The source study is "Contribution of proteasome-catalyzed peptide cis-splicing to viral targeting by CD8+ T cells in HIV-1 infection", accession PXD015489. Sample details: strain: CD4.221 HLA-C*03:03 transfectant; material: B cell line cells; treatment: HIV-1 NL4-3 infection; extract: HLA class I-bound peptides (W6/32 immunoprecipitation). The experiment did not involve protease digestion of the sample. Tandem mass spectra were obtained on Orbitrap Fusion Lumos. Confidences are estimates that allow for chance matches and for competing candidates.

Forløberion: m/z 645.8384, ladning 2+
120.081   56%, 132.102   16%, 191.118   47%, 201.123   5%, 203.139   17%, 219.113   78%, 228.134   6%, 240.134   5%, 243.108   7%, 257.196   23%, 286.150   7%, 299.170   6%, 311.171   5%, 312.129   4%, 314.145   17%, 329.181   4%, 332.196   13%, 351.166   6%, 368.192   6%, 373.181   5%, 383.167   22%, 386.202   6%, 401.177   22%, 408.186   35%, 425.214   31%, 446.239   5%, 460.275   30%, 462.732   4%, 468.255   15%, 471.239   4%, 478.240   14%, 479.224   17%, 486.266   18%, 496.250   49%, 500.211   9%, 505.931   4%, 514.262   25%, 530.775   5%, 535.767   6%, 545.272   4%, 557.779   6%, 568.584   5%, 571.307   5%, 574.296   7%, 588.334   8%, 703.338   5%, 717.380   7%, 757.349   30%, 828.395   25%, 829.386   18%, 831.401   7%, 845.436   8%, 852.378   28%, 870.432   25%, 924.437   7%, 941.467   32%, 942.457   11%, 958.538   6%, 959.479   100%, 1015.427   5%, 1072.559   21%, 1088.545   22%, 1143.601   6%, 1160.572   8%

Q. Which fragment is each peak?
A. 132.10 = y1 | 203.14 = y2 | 460.28 = y4 | 588.33 = y5 | 717.38 = y6 | 845.44 = y7 | 1072.56 = y9 | 1143.60 = y10 | 219.11 = b2 | 332.20 = b3 | 446.24 = b4 | 574.30 = b5 | 703.34 = b6 | 831.40 = b7 | 1088.55 = b9 | 571.31 = y5-NH3 | 942.46 = b8-NH3 | 471.24 = b8-H2O++ | 535.77 = b9-H2O++ | 191.12 = a2 | 228.13 = int. IN | 243.11 = int. NQ | 299.17 = int. AIN | 311.17 = int. KEA-H2O | 329.18 = int. KEA | 368.19 = int. EQK-H2O | 386.20 = int. EQK | 500.21 = int. NQEQ | 514.26 = int. QEQK | 120.08 = imm(F)

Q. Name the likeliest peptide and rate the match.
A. FAINQEQKEAL (prob. 99%)

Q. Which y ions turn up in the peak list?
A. y1, y2, y4, y5, y6, y7, y9 and y10.

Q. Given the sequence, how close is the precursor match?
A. Compared with the calculated m/z (645.8381), the error amounts to +0.5 ppm.

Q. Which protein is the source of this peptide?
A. Small ribosomal subunit protein mS39 (PTCD3, Q96EY7), residues 653 to 663.

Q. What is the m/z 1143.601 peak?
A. Ion: y10. m/z: 1143.601. Corresponds to the last 10 residues (AINQEQKEAL), charge 1+.